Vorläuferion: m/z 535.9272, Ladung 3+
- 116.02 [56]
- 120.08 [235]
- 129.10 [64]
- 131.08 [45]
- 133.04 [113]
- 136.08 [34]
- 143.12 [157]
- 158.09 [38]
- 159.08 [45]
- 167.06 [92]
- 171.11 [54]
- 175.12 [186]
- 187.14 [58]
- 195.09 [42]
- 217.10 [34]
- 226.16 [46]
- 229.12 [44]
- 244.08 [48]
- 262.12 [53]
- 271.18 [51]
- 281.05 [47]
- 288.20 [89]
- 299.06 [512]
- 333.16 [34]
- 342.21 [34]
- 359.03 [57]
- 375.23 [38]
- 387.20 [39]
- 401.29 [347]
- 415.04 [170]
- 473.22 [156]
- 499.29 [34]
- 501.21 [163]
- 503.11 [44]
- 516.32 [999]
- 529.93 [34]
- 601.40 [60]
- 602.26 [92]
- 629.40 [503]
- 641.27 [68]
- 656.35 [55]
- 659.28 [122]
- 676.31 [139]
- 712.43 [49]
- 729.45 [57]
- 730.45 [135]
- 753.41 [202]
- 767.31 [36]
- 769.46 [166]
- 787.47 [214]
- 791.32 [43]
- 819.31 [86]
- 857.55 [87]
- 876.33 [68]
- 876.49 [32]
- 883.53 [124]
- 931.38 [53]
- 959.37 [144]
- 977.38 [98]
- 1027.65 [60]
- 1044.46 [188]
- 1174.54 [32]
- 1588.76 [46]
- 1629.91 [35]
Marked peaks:
immonium F	120.08
y6	753.41
immonium C(cam)	133.04
y1-H2O	129.10
y5	656.35
b2	262.12
b3	333.16
parent-H2O(3+)	529.93
y9	1174.54
Shortlist:
1) FNAVFC[Carbamidomethyl]NPPFHQK - probable
Modifications: carbamidomethylation on C6
Elemental formula: C75H104N20O18S
Theoretical neutral mass: 1604.7558 Da
Mass error: +2.5 ppm
Matched intensity: 11%
Cleavages seen: 5 of 12
Source protein: Ribosomal RNA large subunit methyltransferase G (rlmG, A0A144FWY2)
Position in protein: 299-311

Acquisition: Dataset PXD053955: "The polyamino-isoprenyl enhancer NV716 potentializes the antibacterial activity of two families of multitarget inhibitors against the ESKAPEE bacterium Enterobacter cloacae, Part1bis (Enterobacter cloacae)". Source organism: Enterobacter cloacae. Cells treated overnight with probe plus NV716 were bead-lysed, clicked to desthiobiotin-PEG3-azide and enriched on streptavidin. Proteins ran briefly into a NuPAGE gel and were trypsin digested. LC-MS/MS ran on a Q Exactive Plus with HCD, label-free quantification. Recorded for this sample: strain: ATCC 23355; material: cell lysate; extract: streptavidin enrichment of click-labelled proteins. Cleavage enzyme: trypsin. Spectra from Q Exactive Plus. Processing: isotope clusters collapsed and converted to charge 1; other peaks left as measured.